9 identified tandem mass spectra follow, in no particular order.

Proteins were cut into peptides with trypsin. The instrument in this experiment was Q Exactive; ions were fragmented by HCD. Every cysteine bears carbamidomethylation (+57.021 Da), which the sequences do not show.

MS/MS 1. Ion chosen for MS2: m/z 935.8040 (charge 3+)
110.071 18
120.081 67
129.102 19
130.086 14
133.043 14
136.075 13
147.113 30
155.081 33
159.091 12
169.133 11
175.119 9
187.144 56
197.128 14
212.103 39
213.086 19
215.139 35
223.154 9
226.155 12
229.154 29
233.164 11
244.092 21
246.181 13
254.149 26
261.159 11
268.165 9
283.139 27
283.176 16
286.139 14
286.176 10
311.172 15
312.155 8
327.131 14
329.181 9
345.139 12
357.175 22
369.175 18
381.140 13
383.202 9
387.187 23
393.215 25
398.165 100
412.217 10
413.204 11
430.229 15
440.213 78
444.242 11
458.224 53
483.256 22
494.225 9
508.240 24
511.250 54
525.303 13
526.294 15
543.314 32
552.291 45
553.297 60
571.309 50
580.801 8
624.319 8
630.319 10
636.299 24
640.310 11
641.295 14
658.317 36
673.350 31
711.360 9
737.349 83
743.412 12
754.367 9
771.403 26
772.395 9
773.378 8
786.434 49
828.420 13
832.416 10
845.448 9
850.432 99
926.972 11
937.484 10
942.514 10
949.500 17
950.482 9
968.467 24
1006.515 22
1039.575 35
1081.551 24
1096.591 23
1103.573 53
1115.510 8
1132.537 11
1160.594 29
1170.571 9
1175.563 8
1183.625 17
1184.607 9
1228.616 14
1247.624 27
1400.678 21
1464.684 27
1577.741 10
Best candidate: TLGDAIPNADIFLGCSGPGVLTQDM(ox)VK - 99%
Modified residues: oxidation on M25
Elemental formula: C121H197N31O41S2
Precursor error: +6.3 ppm
Interpreted peaks: 120.081 (immonium F) | 129.102 (y1-H2O) | 130.086 (y1-NH3) | 133.043 (immonium C(cam)) | 147.113 (y1) | 155.081 (internal GP) | 187.144 (a2) | 197.128 (b2-H2O) | 212.103 (internal PN) | 215.139 (b2) | 229.154 (y2-NH3) | 233.164 (internal IF-CO) | 244.092 (internal QD) | 246.181 (y2) | 254.149 (b3-H2O) | 261.159 (internal IF) | 283.139 (internal PNA) | 286.139 (internal LGD) | 311.172 (internal GPGV) | 327.131 (internal TQD-H2O) | 345.139 (internal TQD) | 357.175 (internal LGDA) | 369.175 (y6(2+)) | 387.187 (b4) | 393.215 (y3) | 398.165 (internal PNAD) | 430.229 (a5) | 440.213 (b5-H2O) | 444.242 (y4-CH4SO) | 458.224 (b5) | 508.240 (y4) | 511.250 (internal PNADI) | 543.314 (a6) | 552.291 (y10(2+)) | 553.297 (b6-H2O) | 571.309 (b6) | 580.801 (y11(2+)) | 624.319 (y12(2+)) | 636.299 (y5) | 658.317 (internal PNADIF) | 673.350 (y6-CH4SO) | 737.349 (y6) | 786.434 (y7-CH4SO) | 832.416 (y7-H2O) | 850.432 (y7) | 949.500 (y8) | 968.467 (b10) | 1006.515 (y9) | 1039.575 (y10-CH4SO) | 1081.551 (b11) | 1096.591 (y11-CH4SO) | 1103.573 (y10) | 1160.594 (y11) | 1183.625 (y12-CH4SO) | 1228.616 (b12) | 1247.624 (y12) | 1400.678 (y14-CH4SO) | 1464.684 (y14)

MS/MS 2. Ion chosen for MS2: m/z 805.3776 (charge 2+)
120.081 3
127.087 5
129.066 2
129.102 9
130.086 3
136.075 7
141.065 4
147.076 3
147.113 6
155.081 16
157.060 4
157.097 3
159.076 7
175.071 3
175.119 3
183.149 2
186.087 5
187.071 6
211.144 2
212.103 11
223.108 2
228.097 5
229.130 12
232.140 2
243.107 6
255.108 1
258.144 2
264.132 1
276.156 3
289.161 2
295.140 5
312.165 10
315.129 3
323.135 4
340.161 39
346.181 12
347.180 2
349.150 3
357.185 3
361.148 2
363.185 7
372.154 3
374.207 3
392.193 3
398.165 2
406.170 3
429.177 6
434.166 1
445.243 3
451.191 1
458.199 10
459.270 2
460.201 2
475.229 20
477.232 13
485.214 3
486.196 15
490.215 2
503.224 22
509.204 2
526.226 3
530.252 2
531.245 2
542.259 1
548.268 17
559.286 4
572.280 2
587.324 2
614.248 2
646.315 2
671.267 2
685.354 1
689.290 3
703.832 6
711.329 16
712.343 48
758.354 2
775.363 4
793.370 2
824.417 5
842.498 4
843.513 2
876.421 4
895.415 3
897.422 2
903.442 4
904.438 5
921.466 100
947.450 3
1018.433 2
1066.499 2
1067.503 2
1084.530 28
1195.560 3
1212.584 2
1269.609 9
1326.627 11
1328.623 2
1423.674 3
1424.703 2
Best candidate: GEPGGQYPLYANSEK - 99%
Modified residues: none
Elemental formula: C71H104N18O25
Precursor error: -0.8 ppm
Interpreted peaks: 127.087 (internal PG-CO) | 129.102 (y1-H2O) | 130.086 (y1-NH3) | 136.075 (immonium Y) | 147.113 (y1) | 155.081 (internal PG) | 159.076 (a2) | 183.149 (internal PL-CO) | 186.087 (internal GQ) | 187.071 (b2) | 211.144 (internal PL) | 212.103 (internal PGG) | 243.107 (internal GGQ) | 258.144 (y2-H2O) | 276.156 (y2) | 323.135 (b4-H2O) | 340.161 (internal PGGQ) | 349.150 (internal GQY) | 363.185 (y3) | 374.207 (internal YPL) | 398.165 (b5) | 406.170 (internal GGQY) | 445.243 (internal PLYA) | 460.201 (y4-NH3) | 477.232 (y4) | 503.224 (internal PGGQY) | 509.204 (b6-NH3) | 526.226 (b6) | 530.252 (y5-H2O) | 531.245 (y5-NH3) | 548.268 (y5) | 559.286 (internal PLYAN) | 646.315 (internal PLYANS) | 671.267 (b7-H2O) | 689.290 (b7) | 703.832 (y13-NH3(2+)) | 711.329 (y6) | 712.343 (y13(2+)) | 824.417 (y7) | 903.442 (y8-H2O) | 904.438 (y8-NH3) | 921.466 (y8) | 1067.503 (y9-NH3) | 1084.530 (y9) | 1195.560 (y10-NH3) | 1212.584 (y10) | 1269.609 (y11) | 1326.627 (y12) | 1423.674 (y13)

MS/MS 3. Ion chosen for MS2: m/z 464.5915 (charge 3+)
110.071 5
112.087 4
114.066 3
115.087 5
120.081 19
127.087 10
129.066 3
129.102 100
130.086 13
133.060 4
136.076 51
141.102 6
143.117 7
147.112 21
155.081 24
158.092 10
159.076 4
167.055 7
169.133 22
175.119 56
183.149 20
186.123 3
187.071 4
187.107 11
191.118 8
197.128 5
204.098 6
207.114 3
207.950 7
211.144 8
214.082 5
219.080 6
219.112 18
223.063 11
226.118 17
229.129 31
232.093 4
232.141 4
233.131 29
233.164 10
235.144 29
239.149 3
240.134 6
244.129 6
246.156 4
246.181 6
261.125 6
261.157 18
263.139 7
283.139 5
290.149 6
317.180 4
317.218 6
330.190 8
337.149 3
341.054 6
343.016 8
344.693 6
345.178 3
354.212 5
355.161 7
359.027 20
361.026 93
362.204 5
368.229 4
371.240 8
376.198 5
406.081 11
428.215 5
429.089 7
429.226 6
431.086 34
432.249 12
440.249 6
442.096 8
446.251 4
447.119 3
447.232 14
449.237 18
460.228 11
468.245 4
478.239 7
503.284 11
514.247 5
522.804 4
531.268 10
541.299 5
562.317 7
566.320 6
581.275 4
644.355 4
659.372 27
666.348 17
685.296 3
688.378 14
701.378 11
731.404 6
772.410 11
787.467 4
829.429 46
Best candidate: M(ox)ISSGIKPISTNK - 90%
Modified residues: oxidation on M1
Elemental formula: C59H106N16O20S
Precursor error: +2.6 ppm
Interpreted peaks: 129.102 (y1-H2O) | 130.086 (y1-NH3) | 147.112 (y1) | 197.128 (b2-CH4SO) | 233.131 (a2) | 244.129 (y2-NH3) | 261.125 (b2) | 261.157 (y2) | 330.190 (y6(2+)) | 345.178 (y3-NH3) | 362.204 (y3) | 428.215 (b5-CH4SO) | 449.237 (y4) | 522.804 (y10(2+)) | 541.299 (b6-CH4SO) | 562.317 (y5) | 566.320 (y11(2+)) | 659.372 (y6) | 787.467 (y7)

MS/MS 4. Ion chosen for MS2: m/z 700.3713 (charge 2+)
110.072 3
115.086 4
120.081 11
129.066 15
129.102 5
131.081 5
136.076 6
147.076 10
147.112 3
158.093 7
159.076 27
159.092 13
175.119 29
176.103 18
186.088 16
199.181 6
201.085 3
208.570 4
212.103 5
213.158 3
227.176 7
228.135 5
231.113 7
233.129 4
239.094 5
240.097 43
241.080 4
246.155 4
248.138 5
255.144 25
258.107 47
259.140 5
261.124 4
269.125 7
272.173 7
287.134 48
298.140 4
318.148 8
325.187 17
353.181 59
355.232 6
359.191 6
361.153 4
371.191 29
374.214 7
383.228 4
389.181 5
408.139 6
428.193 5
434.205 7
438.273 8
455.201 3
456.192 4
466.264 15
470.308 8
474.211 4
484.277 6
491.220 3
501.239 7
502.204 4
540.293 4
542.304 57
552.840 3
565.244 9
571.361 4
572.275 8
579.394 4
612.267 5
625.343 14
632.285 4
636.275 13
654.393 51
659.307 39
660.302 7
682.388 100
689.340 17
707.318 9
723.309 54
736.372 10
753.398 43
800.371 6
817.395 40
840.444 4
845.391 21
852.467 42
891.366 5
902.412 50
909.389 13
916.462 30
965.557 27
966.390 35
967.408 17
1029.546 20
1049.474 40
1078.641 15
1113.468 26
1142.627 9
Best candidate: EQLLVQM(ox)PAGAAR - 99%
Modified residues: oxidation on M7
Elemental formula: C59H102N18O19S
Precursor error: -0.6 ppm
Interpreted peaks: 158.093 (y1-NH3) | 175.119 (y1) | 240.097 (b2-H2O) | 241.080 (b2-NH3) | 246.155 (y2) | 258.107 (b2) | 353.181 (b3-H2O) | 355.232 (internal QLL) | 371.191 (b3) | 374.214 (y4) | 466.264 (b4-H2O) | 484.277 (b4) | 542.304 (y6) | 625.343 (y7-CH4SO) | 689.340 (y7) | 753.398 (y8-CH4SO) | 800.371 (y8-NH3) | 817.395 (y8) | 852.467 (y9-CH4SO) | 916.462 (y9) | 1029.546 (y10) | 1142.627 (y11)

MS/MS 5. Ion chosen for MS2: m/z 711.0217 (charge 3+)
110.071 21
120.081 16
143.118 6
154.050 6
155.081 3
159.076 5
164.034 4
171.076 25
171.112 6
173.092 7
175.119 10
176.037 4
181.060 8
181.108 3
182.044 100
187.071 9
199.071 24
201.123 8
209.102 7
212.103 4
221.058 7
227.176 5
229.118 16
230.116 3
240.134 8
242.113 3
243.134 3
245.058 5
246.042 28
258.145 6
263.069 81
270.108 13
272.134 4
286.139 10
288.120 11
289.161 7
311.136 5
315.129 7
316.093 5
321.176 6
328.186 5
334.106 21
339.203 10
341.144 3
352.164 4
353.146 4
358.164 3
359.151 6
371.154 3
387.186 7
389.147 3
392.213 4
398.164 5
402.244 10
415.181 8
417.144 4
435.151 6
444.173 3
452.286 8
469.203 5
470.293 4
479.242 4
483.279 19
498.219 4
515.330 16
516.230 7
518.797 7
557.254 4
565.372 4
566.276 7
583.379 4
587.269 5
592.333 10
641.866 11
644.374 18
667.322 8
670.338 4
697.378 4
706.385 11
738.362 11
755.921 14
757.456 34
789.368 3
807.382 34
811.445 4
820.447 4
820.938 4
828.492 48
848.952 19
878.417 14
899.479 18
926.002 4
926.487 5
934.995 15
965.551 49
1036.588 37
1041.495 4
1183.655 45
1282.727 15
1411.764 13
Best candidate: DM(ox)ATGEVEVFAHALEIINR - 99%
Modified residues: oxidation on M2
Elemental formula: C92H147N25O31S
Precursor error: +0.8 ppm
Interpreted peaks: 110.071 (immonium H) | 120.081 (immonium F) | 155.081 (internal AT-H2O) | 159.076 (internal TG) | 173.092 (internal AT) | 175.119 (y1) | 181.108 (internal AH-CO) | 187.071 (internal GE) | 199.071 (b2-CH4SO) | 201.123 (internal EV-CO) | 209.102 (internal AH) | 227.176 (internal II) | 229.118 (internal EV) | 243.134 (internal LE) | 245.058 (b2-H2O) | 263.069 (b2) | 270.108 (b3-CH4SO) | 272.134 (y2-NH3) | 286.139 (internal GEV) | 288.120 (internal TGE) | 289.161 (y2) | 316.093 (b3-H2O) | 328.186 (internal VEV) | 334.106 (b3) | 371.154 (b4-CH4SO) | 387.186 (internal TGEV) | 402.244 (y3) | 415.181 (internal GEVE) | 417.144 (b4-H2O) | 435.151 (b4) | 483.279 (y8(2+)) | 515.330 (y4) | 518.797 (y9(2+)) | 592.333 (y10(2+)) | 641.866 (y11(2+)) | 644.374 (y5) | 697.378 (y12-H2O(2+)) | 706.385 (y12(2+)) | 755.921 (y13(2+)) | 757.456 (y6) | 811.445 (y14-H2O(2+)) | 820.447 (y14(2+)) | 828.492 (y7) | 848.952 (y15(2+)) | 899.479 (y16(2+)) | 926.487 (y17-NH3(2+)) | 934.995 (y17(2+)) | 965.551 (y8) | 1036.588 (y9) | 1183.655 (y10) | 1282.727 (y11) | 1411.764 (y12)

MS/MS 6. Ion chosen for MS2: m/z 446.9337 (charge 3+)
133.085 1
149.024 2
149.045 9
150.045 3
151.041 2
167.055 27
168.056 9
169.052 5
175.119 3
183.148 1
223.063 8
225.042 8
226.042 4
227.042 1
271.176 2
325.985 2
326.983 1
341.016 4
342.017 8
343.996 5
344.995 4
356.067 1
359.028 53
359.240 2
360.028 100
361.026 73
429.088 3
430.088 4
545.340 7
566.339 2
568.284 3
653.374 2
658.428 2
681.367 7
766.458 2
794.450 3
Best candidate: DQRPALLVSAIR - 90%
Modified residues: none
Elemental formula: C58H103N19O17
Precursor error: +1.0 ppm
Interpreted peaks: 175.119 (y1) | 271.176 (y2-NH3) | 359.240 (y3) | 545.340 (y5) | 568.284 (b5) | 653.374 (a6) | 658.428 (y6) | 681.367 (b6) | 766.458 (a7) | 794.450 (b7)

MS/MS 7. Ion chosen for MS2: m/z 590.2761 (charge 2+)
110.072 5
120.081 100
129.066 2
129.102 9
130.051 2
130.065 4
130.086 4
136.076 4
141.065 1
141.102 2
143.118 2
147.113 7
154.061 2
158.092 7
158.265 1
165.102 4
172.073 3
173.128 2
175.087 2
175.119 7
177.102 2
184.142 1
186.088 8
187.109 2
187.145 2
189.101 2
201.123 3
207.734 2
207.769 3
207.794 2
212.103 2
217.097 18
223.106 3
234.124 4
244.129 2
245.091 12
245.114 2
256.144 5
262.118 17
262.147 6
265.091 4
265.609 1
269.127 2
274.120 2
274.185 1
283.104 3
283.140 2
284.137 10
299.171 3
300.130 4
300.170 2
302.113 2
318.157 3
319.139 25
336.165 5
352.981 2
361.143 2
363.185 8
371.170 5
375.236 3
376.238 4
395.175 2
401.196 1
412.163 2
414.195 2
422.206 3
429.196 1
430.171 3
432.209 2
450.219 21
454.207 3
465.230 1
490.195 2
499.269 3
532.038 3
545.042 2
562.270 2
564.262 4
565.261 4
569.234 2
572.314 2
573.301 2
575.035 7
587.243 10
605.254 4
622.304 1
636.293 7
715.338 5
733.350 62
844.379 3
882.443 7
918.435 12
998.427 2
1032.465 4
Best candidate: FNGQPWSTDK - 99%
Modified residues: none
Elemental formula: C53H74N14O17
Precursor error: +1.7 ppm
Interpreted peaks: 120.081 (immonium F) | 129.102 (y1-H2O) | 130.086 (y1-NH3) | 147.113 (y1) | 158.092 (internal GQ-CO) | 172.073 (internal NG) | 186.088 (internal GQ) | 234.124 (a2) | 244.129 (y2-H2O) | 245.091 (b2-NH3) | 245.114 (y2-NH3) | 256.144 (internal PW-CO) | 262.118 (b2) | 274.120 (internal WS) | 283.140 (internal GQP) | 284.137 (internal PW) | 300.130 (internal NGQ) | 302.113 (b3-NH3) | 319.139 (b3) | 363.185 (y3) | 371.170 (internal PWS) | 422.206 (y7-H2O(2+)) | 429.196 (b4-H2O) | 430.171 (b4-NH3) | 432.209 (y4-H2O) | 450.219 (y4) | 490.195 (internal WSTD) | 587.243 (internal PWSTD) | 636.293 (y5) | 715.338 (y6-H2O) | 733.350 (y6) | 844.379 (y7-NH3) | 918.435 (y8) | 1032.465 (y9)

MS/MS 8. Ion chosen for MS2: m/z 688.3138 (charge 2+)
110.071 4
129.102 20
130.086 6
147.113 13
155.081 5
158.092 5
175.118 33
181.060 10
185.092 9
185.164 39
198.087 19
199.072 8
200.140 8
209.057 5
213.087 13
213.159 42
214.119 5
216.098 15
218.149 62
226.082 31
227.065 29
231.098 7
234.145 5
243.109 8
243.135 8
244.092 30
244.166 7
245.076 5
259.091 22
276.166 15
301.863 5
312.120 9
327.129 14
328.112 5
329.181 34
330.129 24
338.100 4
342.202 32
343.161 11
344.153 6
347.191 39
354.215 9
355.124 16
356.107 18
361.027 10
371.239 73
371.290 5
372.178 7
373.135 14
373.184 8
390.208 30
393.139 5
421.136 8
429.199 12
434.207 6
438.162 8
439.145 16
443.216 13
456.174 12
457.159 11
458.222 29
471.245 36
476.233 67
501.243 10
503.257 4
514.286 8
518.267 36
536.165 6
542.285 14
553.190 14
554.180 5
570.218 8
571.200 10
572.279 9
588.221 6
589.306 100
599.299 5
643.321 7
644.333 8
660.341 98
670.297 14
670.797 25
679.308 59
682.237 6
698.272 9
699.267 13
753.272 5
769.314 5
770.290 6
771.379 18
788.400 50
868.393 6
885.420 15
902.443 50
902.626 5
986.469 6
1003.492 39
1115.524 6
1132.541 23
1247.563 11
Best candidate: QDETNQAAQNTR - 99%
Modified residues: none
Elemental formula: C52H86N20O24
Precursor error: +0.5 ppm
Interpreted peaks: 158.092 (y1-NH3) | 175.118 (y1) | 213.087 (internal ET-H2O) | 216.098 (a2) | 226.082 (b2-H2O) | 227.065 (b2-NH3) | 231.098 (internal ET) | 243.109 (internal NQ) | 244.092 (b2) | 245.076 (internal DE) | 276.166 (y2) | 355.124 (b3-H2O) | 356.107 (b3-NH3) | 373.135 (b3) | 373.184 (y3-NH3) | 390.208 (y3) | 443.216 (y8-NH3(2+)) | 456.174 (b4-H2O) | 457.159 (b4-NH3) | 501.243 (y4-NH3) | 518.267 (y4) | 570.218 (b5-H2O) | 571.200 (b5-NH3) | 572.279 (y5-NH3) | 588.221 (b5) | 589.306 (y5) | 643.321 (y6-NH3) | 660.341 (y6) | 679.308 (prec-H2O(2+)) | 698.272 (b6-H2O) | 769.314 (b7-H2O) | 770.290 (b7-NH3) | 771.379 (y7-NH3) | 788.400 (y7) | 885.420 (y8-NH3) | 902.443 (y8) | 986.469 (y9-NH3) | 1003.492 (y9) | 1132.541 (y10) | 1247.563 (y11)

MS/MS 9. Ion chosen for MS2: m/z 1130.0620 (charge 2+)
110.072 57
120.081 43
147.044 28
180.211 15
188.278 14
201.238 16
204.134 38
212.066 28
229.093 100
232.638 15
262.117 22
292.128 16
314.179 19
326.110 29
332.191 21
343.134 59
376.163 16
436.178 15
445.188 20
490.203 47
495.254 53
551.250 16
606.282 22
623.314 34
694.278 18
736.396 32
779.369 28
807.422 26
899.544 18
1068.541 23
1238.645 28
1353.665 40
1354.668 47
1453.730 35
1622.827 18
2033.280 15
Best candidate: NNNFFGLVDGLNFALQYQGK - 99%
Modified residues: none
Elemental formula: C104H151N27O30
Precursor error: -1.1 ppm
Interpreted peaks: 120.081 (immonium F) | 204.134 (y2) | 212.066 (b2-NH3) | 229.093 (b2) | 262.117 (internal NF) | 292.128 (internal QY) | 314.179 (y3-H2O) | 326.110 (b3-NH3) | 332.191 (y3) | 343.134 (b3) | 490.203 (b4) | 495.254 (y4) | 606.282 (y5-NH3) | 623.314 (y5) | 736.396 (y6) | 807.422 (y7) | 1068.541 (y9) | 1238.645 (y11) | 1353.665 (y12) | 1354.668 (y12 M+1) | 1622.827 (y15)